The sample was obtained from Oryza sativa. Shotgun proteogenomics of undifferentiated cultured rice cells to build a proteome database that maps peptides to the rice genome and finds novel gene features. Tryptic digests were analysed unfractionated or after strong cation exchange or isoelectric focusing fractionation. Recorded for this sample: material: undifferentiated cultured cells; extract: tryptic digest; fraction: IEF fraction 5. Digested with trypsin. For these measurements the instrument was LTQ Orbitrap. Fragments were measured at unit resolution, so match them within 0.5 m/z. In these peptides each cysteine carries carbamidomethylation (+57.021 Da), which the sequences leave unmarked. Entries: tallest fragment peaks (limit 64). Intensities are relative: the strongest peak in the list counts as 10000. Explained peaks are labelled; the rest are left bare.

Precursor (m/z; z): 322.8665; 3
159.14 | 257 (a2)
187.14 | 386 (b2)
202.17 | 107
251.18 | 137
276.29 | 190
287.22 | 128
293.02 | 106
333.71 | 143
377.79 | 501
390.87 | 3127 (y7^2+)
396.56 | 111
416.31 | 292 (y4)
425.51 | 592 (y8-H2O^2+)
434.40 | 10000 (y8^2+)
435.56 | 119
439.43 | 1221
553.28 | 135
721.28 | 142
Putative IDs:
1. VSNLHAVVK	99%
Elemental formula: C43H75N13O12
Monoisotopic mass: 965.5658 Da
Backbone bonds with an ion: 3 of 8
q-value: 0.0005
Stretches of unproven order: N3-H5, A6-K9